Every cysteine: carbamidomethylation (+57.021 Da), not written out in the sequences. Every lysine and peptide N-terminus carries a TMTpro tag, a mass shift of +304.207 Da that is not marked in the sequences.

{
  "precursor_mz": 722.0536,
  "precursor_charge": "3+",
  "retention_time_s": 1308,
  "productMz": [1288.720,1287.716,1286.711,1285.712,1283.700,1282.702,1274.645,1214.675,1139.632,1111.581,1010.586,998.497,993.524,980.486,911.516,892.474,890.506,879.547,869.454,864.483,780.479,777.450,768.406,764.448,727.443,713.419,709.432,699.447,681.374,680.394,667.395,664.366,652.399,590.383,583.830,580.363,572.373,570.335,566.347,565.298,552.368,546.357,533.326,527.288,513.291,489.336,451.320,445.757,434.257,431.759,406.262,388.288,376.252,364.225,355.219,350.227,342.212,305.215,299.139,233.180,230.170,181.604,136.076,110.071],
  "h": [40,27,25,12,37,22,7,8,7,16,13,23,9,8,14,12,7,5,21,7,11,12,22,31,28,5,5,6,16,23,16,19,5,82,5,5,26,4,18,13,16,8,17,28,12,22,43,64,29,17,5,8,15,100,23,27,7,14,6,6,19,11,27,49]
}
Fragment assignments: Imm-H = 110.071; Imm-Y = 136.076; tag ion = 305.215; b4-H2O^2+ = 355.219; b4^2+ = 364.225; b1 = 376.252; b5^2+ = 445.757; y1 = 451.320; b2 = 489.336; b6^2+ = 527.288; y2 = 566.347; b3-H2O = 572.373; b7^2+ = 583.830; b3 = 590.383; y3 = 681.374; a4 = 699.447; b4-H2O = 709.432; b4 = 727.443; y4 = 768.406; y5 = 869.454; b5 = 890.506; y6-H2O = 980.486; y6 = 998.497; y7 = 1111.581; y8 = 1274.645
Hits: {"AITHYYIETSDDK": "confident"}
Monoisotopic mass: 2163.1345 Da | Mass error: +2.1 ppm | Matched intensity: 54% | Cleavages seen: 12 of 12 | Organism: Mus musculus | Precursor neutral mass: 2163.139 Da | Residues whose order the peaks leave open: none

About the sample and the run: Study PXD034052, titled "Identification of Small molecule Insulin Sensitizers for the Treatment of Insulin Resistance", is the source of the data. The sample is from Mus musculus. Sample details: multiplex: pooled TMTpro-16plex channels of mixed experimental conditions. Enzymatic digestion was performed using trypsin. Mass spectrometer Orbitrap Eclipse, fragmentation HCD.